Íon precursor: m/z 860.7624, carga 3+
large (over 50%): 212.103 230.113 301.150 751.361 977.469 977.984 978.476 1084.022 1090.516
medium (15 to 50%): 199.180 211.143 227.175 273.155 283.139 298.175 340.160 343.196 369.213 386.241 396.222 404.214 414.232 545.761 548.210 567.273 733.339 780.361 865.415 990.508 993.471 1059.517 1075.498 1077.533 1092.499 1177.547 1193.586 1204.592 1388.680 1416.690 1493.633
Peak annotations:
404.214: y4
567.273: y5
751.361: y7
993.471: y10
1090.516: y11
545.761: y11++
1177.547: y12
977.984: y20++
1084.022: y22++
1204.592: y25++
230.113: b3
301.150: b4
414.232: b5
1193.586: b13
212.103: b3-H2O
283.139: b4-H2O
396.222: b5-H2O
990.508: b11-NH3
273.155: a4
386.241: a5
211.143: LP internal
298.175: PLS internal
340.160: PGAN internal
343.196: TGAL internal
978.476: y20++ isotope
Best candidate: ATGALPDGRPAGEPLSPGANPSYGAEK
P(correct): 0.99
Close rivals: none
Precursor error: +1.5 ppm; Explained intensity: 73%; Cleavages seen: 12 of 26; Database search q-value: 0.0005

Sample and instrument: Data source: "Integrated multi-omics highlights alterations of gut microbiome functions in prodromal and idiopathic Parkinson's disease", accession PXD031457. Recorded for this sample: organism: human gut metagenome; material: feces. Protein digestion was performed with trypsin. The mass spectrometer used for acquisition was Q Exactive HF.